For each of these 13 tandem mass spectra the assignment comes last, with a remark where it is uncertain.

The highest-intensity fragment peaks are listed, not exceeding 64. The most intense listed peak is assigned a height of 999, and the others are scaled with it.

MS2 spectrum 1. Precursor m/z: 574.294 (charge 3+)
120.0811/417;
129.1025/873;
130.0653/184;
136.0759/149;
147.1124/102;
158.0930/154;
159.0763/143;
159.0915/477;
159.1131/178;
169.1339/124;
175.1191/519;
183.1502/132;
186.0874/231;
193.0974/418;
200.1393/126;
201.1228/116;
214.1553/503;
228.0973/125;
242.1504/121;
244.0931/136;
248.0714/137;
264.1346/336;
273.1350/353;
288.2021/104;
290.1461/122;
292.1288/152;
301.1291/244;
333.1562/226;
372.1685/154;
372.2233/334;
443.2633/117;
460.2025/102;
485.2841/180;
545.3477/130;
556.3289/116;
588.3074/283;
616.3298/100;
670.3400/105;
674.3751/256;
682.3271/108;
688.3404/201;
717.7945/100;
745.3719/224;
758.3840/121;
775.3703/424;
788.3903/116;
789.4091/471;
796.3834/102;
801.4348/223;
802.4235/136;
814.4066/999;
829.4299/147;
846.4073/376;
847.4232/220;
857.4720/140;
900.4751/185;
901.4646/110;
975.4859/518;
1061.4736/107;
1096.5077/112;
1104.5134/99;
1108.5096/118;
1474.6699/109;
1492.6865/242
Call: KVETSAEWDEEKLR at M+1 [0.90]
Modified residues: none | Explained intensity: 24%
Peaks accounted for:
y1: 175.12
y2: 288.20
y5: 674.38
y6: 789.41
y7: 975.49
y11^2: 682.33
y12: 1492.69
y13^2: 796.38
b6: 616.33
b7: 745.37
y1-17: 158.09
y3-17^2: 200.14
y12-18: 1474.67
immonium W: 159.09

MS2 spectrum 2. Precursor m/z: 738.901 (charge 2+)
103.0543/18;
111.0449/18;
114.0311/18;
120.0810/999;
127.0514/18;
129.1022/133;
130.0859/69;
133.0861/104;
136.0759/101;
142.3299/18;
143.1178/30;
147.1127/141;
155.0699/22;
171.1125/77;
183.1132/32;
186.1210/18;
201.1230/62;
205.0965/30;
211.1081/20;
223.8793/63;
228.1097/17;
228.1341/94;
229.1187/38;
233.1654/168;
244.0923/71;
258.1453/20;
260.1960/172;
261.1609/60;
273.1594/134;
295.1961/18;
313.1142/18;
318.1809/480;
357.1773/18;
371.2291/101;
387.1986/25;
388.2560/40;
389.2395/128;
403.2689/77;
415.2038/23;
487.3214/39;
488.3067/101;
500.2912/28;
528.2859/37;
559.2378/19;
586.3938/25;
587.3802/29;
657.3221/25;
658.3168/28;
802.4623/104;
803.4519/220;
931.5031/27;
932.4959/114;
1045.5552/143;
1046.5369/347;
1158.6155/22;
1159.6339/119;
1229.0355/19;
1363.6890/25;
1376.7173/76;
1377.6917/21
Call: LGFLNESEVVQ(deam)LK [0.85]; or LGFLN(deam)ESEVVQLK [0.10]
Modified residues: deamidation on Q11 | Explained intensity: 74%
Peaks accounted for under the best match:
y1: 147.11
y2: 260.20
y3: 389.24
y4: 488.31
y5: 587.38
y7: 803.45
y8: 932.50
y9: 1046.54
y10: 1159.63
b2: 171.11
b3: 318.18
y1-18: 129.10
y1-17: 130.09
y3-18: 371.23
b5-17: 528.29
b6-17: 657.32
a2: 143.12
internal-EV-28: 201.12
internal-GF: 205.10
internal-EV-18: 211.11
internal-LN: 228.13
internal-EV: 229.12
internal-FL-28: 233.17
internal-NE: 244.09
internal-FL: 261.16
internal-LNE: 357.18
immonium F: 120.08

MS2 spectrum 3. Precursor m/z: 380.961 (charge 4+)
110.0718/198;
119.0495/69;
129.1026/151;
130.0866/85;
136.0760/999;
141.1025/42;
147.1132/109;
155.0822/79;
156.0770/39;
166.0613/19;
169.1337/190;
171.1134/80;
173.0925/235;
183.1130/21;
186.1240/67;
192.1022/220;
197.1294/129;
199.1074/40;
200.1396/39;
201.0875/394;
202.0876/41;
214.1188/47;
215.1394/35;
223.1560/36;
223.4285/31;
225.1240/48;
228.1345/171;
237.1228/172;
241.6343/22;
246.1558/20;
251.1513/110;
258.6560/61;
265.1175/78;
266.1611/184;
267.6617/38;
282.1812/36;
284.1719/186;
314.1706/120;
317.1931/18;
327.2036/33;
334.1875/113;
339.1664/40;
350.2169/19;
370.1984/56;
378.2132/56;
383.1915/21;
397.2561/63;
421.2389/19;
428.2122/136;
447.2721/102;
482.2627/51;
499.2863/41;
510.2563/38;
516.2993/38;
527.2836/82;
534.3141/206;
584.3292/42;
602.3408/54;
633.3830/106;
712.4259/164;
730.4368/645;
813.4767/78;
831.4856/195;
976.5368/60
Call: AELNVYTPVHIHK [0.99]
Modified residues: none | Explained intensity: 82%
Peaks accounted for:
y1: 147.11
y2: 284.17
y3: 397.26
y4: 534.31
y4^2: 267.66
y5: 633.38
y5^2: 317.19
y6: 730.44
y7: 831.49
b2: 201.09
b3: 314.17
b4: 428.21
b5: 527.28
y1-18: 129.10
y1-17: 130.09
y2-18: 266.16
y7-18: 813.48
y8-18: 976.54
b5-17: 510.26
a2: 173.09
a5: 499.29
internal-PV-28: 169.13
internal-TP-28: 171.11
internal-NV-28: 186.12
internal-PV: 197.13
internal-TP: 199.11
internal-LN-28: 200.14
internal-NV: 214.12
internal-HI-28: 223.16
internal-LN: 228.13
internal-YT-28: 237.12
internal-HI: 251.15
internal-YT: 265.12
internal-LNV: 327.20
internal-PVH: 334.19
internal-VHI: 350.22
internal-PVHI: 447.27
internal-PVHIH: 584.33
immonium H: 110.07
immonium Y: 136.08

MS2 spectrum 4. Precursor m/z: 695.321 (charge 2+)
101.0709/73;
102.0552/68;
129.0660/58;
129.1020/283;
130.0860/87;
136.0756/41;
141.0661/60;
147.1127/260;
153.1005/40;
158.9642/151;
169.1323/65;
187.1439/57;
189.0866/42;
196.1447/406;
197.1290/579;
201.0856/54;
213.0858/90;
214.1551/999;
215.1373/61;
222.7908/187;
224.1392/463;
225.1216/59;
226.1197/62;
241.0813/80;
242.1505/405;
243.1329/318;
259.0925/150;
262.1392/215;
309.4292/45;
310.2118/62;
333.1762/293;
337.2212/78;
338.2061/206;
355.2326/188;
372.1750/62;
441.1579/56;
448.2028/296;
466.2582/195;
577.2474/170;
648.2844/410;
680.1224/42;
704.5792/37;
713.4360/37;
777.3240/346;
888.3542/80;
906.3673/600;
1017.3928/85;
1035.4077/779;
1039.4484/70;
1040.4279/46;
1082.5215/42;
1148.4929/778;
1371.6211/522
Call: QLLEEEAEDADK [0.99]
Modified residues: none | Explained intensity: 73% | Protein: Tropomyosin (BJF96_g1428, A0A2J8D5W4) | Location: 89-100
Peaks accounted for:
y1: 147.11
y2: 262.14
y3: 333.18
y4: 448.20
y5: 577.25
y6: 648.28
y7: 777.32
y8: 906.37
y9: 1035.41
y10: 1148.49
b2: 242.15
b3: 355.23
y1-18: 129.10
y1-17: 130.09
y8-18: 888.35
y9-18: 1017.39
b2-18: 224.14
b2-17: 225.12
b3-18: 337.22
b3-17: 338.21
b9-18: 1039.45
a1: 101.07
a2: 214.16
internal-EA: 201.09
internal-LE-28: 215.14
internal-EE-18: 241.08
internal-LE: 243.13
internal-EE: 259.09
internal-LEE: 372.18
immonium E: 102.06

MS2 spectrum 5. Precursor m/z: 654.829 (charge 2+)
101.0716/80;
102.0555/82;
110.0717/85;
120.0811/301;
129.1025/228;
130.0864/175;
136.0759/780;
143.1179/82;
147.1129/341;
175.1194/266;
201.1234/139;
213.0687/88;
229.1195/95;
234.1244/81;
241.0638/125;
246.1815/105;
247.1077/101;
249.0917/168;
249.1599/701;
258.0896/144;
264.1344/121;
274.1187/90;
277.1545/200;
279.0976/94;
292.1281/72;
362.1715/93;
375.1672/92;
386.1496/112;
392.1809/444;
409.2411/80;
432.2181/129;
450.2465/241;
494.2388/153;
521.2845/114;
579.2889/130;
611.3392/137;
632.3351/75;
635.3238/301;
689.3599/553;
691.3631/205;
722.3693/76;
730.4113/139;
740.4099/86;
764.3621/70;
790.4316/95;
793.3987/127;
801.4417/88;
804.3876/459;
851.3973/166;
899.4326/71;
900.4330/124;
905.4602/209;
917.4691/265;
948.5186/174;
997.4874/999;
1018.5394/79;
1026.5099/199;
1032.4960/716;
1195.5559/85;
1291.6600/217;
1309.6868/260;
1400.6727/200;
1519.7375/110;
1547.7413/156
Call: LYDLDGTVQER [0.90]
Modified residues: none | Explained intensity: 39%
Peaks accounted for:
y1: 175.12
y3: 432.22
y5: 632.34
y6: 689.36
y7: 804.39
y8: 917.47
y9: 1032.50
y10: 1195.56
b2: 277.15
b3: 392.18
y8-17: 900.43
a2: 249.16
immonium Q: 101.07
immonium E: 102.06
immonium Y: 136.08

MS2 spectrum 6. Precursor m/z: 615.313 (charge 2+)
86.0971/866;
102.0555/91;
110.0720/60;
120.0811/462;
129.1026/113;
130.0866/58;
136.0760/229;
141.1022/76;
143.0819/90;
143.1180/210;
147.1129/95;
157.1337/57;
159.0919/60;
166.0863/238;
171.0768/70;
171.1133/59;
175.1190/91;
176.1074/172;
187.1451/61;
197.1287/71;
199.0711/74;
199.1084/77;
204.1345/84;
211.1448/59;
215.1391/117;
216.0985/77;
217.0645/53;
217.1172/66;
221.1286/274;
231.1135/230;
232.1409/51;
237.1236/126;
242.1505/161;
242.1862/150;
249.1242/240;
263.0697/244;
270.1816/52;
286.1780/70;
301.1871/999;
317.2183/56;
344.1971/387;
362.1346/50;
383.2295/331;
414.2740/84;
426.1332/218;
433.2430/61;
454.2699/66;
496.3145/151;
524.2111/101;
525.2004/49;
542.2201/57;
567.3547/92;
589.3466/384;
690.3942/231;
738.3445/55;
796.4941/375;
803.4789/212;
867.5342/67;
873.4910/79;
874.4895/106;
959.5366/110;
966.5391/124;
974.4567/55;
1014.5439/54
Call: M(ox)DYLTPFIGR at M+1 [0.90]
Modified residues: oxidation on M1 | Explained intensity: 32% | Protein: DUF1993 domain-containing protein (BJF96_g6970, A0A2J8BYC1) | Location: 165-174
Peaks accounted for:
y1: 175.12
y2: 232.14
y5: 589.35
y6: 690.39
y7: 803.48
y8: 966.54
b2: 263.07
b3: 426.13
b2-64: 199.07
b3-64: 362.13
immonium L/I: 86.10
immonium F: 120.08
immonium Y: 136.08

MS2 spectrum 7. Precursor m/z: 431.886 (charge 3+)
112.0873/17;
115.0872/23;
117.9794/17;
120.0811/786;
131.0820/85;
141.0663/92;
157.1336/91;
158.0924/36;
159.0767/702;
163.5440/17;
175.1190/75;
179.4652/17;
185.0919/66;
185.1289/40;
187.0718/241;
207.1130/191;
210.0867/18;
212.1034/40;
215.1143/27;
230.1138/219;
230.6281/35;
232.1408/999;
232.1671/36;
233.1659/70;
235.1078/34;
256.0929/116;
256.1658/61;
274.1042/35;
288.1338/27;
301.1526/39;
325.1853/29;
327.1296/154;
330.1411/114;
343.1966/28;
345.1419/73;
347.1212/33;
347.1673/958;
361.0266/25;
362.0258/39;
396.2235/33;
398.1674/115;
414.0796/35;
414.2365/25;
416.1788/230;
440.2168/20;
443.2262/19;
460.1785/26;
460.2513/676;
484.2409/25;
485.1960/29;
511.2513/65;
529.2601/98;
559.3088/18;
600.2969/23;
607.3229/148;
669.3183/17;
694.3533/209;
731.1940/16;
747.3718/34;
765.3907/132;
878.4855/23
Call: DASAALASFIN(deam)GR [0.99]
Modified residues: deamidation on N11 | Explained intensity: 89%
Peaks accounted for:
y1: 175.12
y2: 232.14
y3: 347.17
y4: 460.25
y4^2: 230.63
y5: 607.32
y6: 694.35
y7: 765.39
y8: 878.49
b2: 187.07
b3: 274.10
b4: 345.14
b5: 416.18
b6: 529.26
b7: 600.30
y1-17: 158.09
y2-17: 215.11
y3-17: 330.14
y4-17: 443.23
y7-18: 747.37
b3-18: 256.09
b4-18: 327.13
b5-18: 398.17
b6-18: 511.25
b8-18: 669.32
a2: 159.08
internal-AL-28: 157.13
internal-AL: 185.13
internal-SF-28: 207.11
internal-ASA-18: 212.10
internal-ASA: 230.11
internal-SF: 235.11
internal-AAL: 256.17
internal-ASAA: 301.15
internal-SAAL: 343.20
immonium R-17: 112.09
immonium F: 120.08

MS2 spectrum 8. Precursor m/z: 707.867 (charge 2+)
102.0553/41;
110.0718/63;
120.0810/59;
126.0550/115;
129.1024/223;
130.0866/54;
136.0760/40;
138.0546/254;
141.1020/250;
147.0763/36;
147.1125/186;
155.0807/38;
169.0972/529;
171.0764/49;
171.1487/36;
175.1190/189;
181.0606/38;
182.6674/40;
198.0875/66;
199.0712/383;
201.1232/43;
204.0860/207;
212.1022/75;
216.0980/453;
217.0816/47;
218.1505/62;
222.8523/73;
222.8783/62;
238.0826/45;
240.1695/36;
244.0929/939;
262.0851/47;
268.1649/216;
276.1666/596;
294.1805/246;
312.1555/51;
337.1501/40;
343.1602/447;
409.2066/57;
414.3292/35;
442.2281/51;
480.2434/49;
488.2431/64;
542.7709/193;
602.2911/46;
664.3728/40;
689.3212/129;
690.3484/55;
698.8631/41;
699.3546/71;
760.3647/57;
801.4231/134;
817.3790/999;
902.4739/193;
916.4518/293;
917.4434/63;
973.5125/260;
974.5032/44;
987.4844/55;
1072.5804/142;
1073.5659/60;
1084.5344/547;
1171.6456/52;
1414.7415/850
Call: (cam)-GEVVATHQLEFK [0.65]; or GE(cam)VVATHQLEFK [0.05]
Peaks accounted for under the best match:
y1: 147.11
y2: 294.18
y5: 664.37
y6: 801.42
y7: 902.47
y8: 973.51
y9: 1072.58
y10: 1171.65
b2: 244.09
b3: 343.16
b4: 442.23
y1-18: 129.10
y1-17: 130.09
b9-18: 974.50
b9-17^2: 488.24
a2: 216.10
p-18^2: 698.86
p-17^2: 699.35
immonium E: 102.06
immonium H: 110.07
immonium F: 120.08

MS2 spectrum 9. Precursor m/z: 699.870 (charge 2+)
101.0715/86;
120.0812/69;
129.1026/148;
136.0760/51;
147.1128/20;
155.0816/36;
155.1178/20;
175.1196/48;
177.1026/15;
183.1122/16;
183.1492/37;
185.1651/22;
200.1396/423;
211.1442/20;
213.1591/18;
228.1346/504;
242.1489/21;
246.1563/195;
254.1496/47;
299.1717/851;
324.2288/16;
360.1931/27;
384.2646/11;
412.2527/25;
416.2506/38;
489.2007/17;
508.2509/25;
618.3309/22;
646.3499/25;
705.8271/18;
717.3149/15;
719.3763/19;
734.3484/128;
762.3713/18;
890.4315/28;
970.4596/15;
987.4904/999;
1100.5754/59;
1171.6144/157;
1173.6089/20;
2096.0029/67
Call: (cam)-AVAIPGVPEFDAR [0.70]
Peaks accounted for:
y1: 175.12
y2: 246.16
y4: 508.25
y6: 734.35
y8: 890.43
y9: 987.49
y10: 1100.58
y11: 1171.61
b2: 228.13
b3: 299.17
b4: 412.25
y6-17: 717.31
y9-17: 970.46
a1: 101.07
a2: 200.14
internal-PG: 155.08
internal-IP-28: 183.15
internal-IP: 211.14
internal-PGV: 254.15
internal-PEFD: 489.20
immonium F: 120.08

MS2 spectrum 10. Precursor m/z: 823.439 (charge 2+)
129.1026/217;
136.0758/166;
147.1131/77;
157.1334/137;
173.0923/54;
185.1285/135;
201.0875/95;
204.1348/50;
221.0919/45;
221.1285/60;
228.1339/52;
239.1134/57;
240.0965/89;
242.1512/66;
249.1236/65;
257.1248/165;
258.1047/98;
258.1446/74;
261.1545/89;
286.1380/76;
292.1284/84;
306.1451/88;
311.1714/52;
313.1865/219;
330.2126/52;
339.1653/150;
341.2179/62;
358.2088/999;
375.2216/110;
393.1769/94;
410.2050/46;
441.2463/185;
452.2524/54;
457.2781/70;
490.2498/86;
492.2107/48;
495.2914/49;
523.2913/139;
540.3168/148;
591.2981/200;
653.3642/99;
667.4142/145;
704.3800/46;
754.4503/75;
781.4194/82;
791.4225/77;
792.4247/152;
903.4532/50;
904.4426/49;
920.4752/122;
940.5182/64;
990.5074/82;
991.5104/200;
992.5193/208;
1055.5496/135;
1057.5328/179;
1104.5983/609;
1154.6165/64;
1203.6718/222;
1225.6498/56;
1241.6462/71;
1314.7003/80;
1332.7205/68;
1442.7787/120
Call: TFGVAIFEGAPASGPPK [0.80]
Peaks accounted for:
y1: 147.11
y3: 341.22
y7: 653.36
y9: 781.42
y11: 1057.53
y13: 1241.65
b2: 249.12
b3: 306.15
y1-18: 129.10
a2: 221.13

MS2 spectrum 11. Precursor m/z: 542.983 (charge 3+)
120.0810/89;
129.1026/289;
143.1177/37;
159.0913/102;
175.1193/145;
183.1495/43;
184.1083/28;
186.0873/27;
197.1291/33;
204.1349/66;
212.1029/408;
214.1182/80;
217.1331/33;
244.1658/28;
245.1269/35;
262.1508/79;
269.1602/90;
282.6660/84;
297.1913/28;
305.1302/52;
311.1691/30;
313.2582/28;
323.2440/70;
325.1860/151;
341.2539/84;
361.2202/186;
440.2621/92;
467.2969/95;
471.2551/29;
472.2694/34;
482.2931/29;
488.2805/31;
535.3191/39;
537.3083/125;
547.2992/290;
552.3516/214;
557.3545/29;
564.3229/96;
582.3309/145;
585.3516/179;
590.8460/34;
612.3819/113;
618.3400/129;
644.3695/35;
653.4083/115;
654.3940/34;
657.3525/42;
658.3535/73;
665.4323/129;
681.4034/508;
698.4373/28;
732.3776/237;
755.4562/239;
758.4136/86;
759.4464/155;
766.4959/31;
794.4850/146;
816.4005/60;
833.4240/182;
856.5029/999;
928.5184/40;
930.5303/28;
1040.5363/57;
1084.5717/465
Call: ARPFLIGLN(deam)GVQGVGK [0.50]; or ARPFLIGLNGVQGVGK at M+1 [0.40]
Protein: SRP54-type proteins GTP-binding domain-containing protein (BJF96_g2463, A0A2J8CB17) | Location: 32-47
Peaks accounted for under the best match:
y2: 204.13
y5: 488.28
y7: 644.37
b4: 472.27
b5: 585.35
b6: 698.44
b7: 755.46
y1-18: 129.10
y5-17: 471.26
b6-17: 681.40
a5: 557.35
p-17^3: 537.31
immonium F: 120.08

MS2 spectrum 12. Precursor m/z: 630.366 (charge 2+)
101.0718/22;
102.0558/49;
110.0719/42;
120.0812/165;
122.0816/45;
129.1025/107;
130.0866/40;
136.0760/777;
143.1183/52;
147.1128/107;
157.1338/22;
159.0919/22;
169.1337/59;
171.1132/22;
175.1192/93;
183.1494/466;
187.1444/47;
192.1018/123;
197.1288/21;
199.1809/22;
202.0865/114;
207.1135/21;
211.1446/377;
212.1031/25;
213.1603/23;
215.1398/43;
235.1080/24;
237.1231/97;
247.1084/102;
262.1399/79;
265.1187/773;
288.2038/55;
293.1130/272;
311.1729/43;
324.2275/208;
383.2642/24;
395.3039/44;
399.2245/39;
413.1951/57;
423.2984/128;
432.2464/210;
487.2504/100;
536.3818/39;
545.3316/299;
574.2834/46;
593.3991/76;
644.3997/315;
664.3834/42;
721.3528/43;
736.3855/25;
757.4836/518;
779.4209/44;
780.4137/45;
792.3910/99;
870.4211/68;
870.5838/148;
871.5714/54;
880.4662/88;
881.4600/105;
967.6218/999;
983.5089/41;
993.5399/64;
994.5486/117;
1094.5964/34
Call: YEPLLVLGLDK [0.99]
Modified residues: none | Explained intensity: 71% | Protein: 40S ribosomal protein S16 (BJF96_g1881, A0A2J8CCU4) | Location: 49-59
Peaks accounted for:
y1: 147.11
y2: 262.14
y4: 432.25
y5: 545.33
y6: 644.40
y7: 757.48
y9: 967.62
b2: 293.11
y1-18: 129.10
y1-17: 130.09
a2: 265.12
internal-LG-28: 143.12
internal-LG: 171.11
internal-PL-28: 183.15
internal-PL: 211.14
internal-LV: 213.16
internal-PLL: 324.23
internal-LVLG: 383.26
internal-LGLD: 399.22
internal-PLLV: 423.30
internal-PLLVL: 536.38
internal-PLLVLG: 593.40
immonium E: 102.06
immonium Y: 136.08

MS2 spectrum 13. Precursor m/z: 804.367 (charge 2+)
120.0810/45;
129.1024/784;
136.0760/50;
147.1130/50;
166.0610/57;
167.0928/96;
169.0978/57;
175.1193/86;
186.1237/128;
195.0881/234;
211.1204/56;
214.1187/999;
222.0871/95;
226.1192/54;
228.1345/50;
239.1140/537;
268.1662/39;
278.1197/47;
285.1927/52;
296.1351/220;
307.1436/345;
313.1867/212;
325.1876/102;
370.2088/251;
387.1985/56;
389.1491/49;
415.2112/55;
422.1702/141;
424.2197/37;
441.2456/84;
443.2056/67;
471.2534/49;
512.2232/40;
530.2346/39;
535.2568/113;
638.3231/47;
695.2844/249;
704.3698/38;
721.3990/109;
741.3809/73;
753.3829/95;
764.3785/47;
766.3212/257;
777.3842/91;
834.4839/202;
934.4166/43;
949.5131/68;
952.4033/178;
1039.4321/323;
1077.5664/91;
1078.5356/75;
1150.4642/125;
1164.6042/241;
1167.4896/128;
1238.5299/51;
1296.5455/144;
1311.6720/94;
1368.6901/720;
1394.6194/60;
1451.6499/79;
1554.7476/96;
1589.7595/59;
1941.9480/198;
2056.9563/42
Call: (cam)-VGVGAQSWAC(cam)LDC(cam)K [0.85]
Modified residues: carbamidomethylation on the N-terminus, carbamidomethylation on C10 and carbamidomethylation on C13 | Explained intensity: 51%
Peaks accounted for:
y1: 147.11
y2: 307.14
y3: 422.17
y4: 535.26
y5: 695.28
y6: 766.32
y7: 952.40
y8: 1039.43
y9: 1167.49
y10: 1238.53
y12: 1394.62
y13: 1451.65
b2: 214.12
b3: 313.19
b4: 370.21
b5: 441.25
y9-17: 1150.46
b7-18: 638.32
a1: 129.10
a2: 186.12
a3: 285.19
internal-VGA: 228.13
internal-C(cam)LD: 389.15

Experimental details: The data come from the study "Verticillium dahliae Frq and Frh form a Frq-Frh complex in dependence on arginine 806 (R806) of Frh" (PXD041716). The material is from Verticillium dahliae JR2. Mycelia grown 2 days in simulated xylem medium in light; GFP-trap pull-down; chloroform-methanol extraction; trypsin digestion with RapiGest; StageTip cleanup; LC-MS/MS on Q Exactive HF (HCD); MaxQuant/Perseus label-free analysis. The sample was digested using trypsin. For these measurements the instrument was Q Exactive HF. The software merged each recognised isotope cluster into one peak at charge 1.